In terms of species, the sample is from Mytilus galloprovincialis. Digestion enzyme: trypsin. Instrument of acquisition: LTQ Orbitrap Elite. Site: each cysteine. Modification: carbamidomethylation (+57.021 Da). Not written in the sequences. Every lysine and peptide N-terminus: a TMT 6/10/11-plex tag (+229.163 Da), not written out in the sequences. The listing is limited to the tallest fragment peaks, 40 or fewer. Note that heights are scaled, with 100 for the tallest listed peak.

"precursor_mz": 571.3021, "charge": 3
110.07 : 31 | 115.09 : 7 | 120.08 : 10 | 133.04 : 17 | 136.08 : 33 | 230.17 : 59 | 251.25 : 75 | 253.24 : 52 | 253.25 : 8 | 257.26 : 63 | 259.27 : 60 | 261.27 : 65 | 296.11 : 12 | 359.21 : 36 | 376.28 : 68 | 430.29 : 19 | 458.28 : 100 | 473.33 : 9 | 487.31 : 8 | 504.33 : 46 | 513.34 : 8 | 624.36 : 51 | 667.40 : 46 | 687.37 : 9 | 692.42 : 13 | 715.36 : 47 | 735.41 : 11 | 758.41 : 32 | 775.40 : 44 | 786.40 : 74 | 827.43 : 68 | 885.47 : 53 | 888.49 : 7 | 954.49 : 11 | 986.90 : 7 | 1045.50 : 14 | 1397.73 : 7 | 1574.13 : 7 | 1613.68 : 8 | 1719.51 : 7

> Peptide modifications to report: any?
No, nothing to report.

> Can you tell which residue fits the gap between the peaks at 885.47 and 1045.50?
They sit 160.03 apart, and that matches cysteine (C) with carbamidomethylation (residue mass 160.03).

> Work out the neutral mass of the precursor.
Subtract 1.00728 from the m/z and multiply the result by 3: 1710.884 Da.

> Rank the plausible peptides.
EVPCAVCYQK
Certainty: 99%
Runners-up: none in contention

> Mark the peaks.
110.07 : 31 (none) | 115.09 : 7 (none) | 120.08 : 10 (none) | 133.04 : 17 (immonium C(cam)) | 136.08 : 33 (immonium Y) | 230.17 : 59 (whole tag) | 251.25 : 75 (none) | 253.24 : 52 (none) | 253.25 : 8 (none) | 257.26 : 63 (none) | 259.27 : 60 (none) | 261.27 : 65 (none) | 296.11 : 12 (none) | 359.21 : 36 (b1) | 376.28 : 68 (y1) | 430.29 : 19 (a2) | 458.28 : 100 (b2) | 473.33 : 9 (none) | 487.31 : 8 (y2-NH3) | 504.33 : 46 (y2) | 513.34 : 8 (none) | 624.36 : 51 (none) | 667.40 : 46 (y3) | 687.37 : 9 (a4) | 692.42 : 13 (none) | 715.36 : 47 (b4) | 735.41 : 11 (none) | 758.41 : 32 (a5) | 775.40 : 44 (none) | 786.40 : 74 (b5) | 827.43 : 68 (y4) | 885.47 : 53 (b6) | 888.49 : 7 (none) | 954.49 : 11 (none) | 986.90 : 7 (none) | 1045.50 : 14 (b7) | 1397.73 : 7 (none) | 1574.13 : 7 (none) | 1613.68 : 8 (none) | 1719.51 : 7 (none)

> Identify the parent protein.
Short-chain collagen C4-like (MGAL_10B066471, A0A8B6GUH0), residues 141 to 150; it is shared, with other genes numbering 1.

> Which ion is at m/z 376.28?
What appears at m/z 376.28 is y1, namely the last residue (K), charge 1+.

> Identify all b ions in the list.
b1, b2, b4, b5, b6 and b7.

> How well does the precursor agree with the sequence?
Using the theoretical m/z of 571.3019, one obtains an error of +0.3 ppm.